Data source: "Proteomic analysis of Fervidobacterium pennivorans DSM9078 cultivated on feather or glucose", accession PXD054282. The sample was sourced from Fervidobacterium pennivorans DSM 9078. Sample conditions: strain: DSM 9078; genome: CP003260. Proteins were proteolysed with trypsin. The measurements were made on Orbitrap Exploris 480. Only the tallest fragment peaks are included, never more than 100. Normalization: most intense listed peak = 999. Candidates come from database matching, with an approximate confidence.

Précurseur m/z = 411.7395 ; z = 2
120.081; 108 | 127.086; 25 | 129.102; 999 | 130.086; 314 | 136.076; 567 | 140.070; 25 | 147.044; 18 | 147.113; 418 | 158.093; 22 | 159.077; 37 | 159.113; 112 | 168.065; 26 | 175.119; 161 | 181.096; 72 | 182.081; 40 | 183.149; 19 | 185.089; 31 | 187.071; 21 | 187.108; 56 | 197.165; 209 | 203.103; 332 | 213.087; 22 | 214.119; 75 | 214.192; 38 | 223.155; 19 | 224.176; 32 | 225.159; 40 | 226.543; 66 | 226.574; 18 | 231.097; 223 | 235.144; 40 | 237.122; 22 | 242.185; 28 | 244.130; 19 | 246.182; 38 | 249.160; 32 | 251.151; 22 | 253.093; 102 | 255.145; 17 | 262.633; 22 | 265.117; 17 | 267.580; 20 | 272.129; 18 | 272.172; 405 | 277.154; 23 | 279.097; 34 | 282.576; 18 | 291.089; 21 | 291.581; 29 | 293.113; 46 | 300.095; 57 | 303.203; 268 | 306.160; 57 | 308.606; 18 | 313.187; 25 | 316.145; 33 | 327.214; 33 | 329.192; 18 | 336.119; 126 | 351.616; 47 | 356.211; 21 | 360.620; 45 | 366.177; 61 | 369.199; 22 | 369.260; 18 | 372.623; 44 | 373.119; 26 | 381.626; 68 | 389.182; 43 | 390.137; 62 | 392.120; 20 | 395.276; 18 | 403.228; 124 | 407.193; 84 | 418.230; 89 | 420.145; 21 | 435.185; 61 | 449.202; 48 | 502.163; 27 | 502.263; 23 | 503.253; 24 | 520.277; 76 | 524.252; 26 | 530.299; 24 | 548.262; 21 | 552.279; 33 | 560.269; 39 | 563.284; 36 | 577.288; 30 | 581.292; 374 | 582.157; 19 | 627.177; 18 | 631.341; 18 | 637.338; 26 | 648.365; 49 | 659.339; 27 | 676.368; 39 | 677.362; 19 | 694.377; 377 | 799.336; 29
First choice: KIYDGVK - very strong
Molecular formula: C38H63N9O11; Share of listed intensity explained: 52%; Bonds covered: 6 of 6; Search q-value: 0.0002; Source protein: Large ribosomal subunit protein uL15 (rplO, H9UD78); Order taken from the database: none
Assignments:
* 147.113 = y1
* 246.182 = y2
* 303.203 = y3
* 418.230 = y4
* 581.292 = y5
* 694.377 = y6
* 242.185 = b2
* 520.277 = b4
* 676.368 = b6
* 129.102 = y1-H2O
* 130.086 = y1-NH3
* 563.284 = y5-H2O
* 224.176 = b2-H2O
* 225.159 = b2-NH3
* 502.263 = b4-H2O
* 503.253 = b4-NH3
* 560.269 = b5-NH3
* 659.339 = b6-NH3
* 214.192 = a2
* 403.228 = prec-NH3(2+)
* 336.119 = internal YDG
* 435.185 = internal YDGV
* 449.202 = internal IYDG
* 136.076 = immonium Y